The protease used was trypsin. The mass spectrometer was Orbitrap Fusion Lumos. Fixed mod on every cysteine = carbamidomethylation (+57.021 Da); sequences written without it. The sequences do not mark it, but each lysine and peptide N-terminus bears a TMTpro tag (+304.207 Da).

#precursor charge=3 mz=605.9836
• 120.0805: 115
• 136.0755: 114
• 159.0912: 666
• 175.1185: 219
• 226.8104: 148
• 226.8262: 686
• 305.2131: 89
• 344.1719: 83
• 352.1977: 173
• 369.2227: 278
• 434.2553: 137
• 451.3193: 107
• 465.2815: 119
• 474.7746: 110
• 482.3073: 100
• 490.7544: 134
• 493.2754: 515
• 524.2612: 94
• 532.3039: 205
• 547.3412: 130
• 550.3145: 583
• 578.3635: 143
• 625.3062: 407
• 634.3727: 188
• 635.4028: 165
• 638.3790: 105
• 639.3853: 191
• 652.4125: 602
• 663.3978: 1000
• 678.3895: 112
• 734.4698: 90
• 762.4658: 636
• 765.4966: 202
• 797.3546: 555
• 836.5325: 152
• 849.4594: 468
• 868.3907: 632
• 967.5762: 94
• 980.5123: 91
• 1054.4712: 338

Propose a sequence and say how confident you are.
TGSLVWAGDTYWR
Match probability: 99%

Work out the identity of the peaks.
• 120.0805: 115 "none"
• 136.0755: 114 "Y immonium"
• 159.0912: 666 "W immonium"
• 175.1185: 219 "y_1"
• 226.8104: 148 "none"
• 226.8262: 686 "none"
• 305.2131: 89 "whole tag"
• 344.1719: 83 "y_2-NH3"
• 352.1977: 173 "none"
• 369.2227: 278 "none"
• 434.2553: 137 "none"
• 451.3193: 107 "none"
• 465.2815: 119 "none"
• 474.7746: 110 "none"
• 482.3073: 100 "none"
• 490.7544: 134 "none"
• 493.2754: 515 "none"
• 524.2612: 94 "y_3"
• 532.3039: 205 "b_3-H2O"
• 547.3412: 130 "none"
• 550.3145: 583 "b_3"
• 578.3635: 143 "none"
• 625.3062: 407 "y_4"
• 634.3727: 188 "none"
• 635.4028: 165 "a_4"
• 638.3790: 105 "none"
• 639.3853: 191 "none"
• 652.4125: 602 "none"
• 663.3978: 1000 "b_4"
• 678.3895: 112 "none"
• 734.4698: 90 "a_5"
• 762.4658: 636 "b_5"
• 765.4966: 202 "none"
• 797.3546: 555 "y_6"
• 836.5325: 152 "none"
• 849.4594: 468 "none"
• 868.3907: 632 "y_7"
• 967.5762: 94 "none"
• 980.5123: 91 "none"
• 1054.4712: 338 "y_8"
Probable second peptide in the scan: ELSSQMAIGLLPPR (3+, m/z 606.01): y_3 at 369.2227, y_4 at 482.3073, b_2 at 547.3412, b_3 at 634.3727, y_6 at 652.4125, y_7 at 765.4966, y_8 at 836.5325, b_5 at 849.4594, y_9 at 967.5762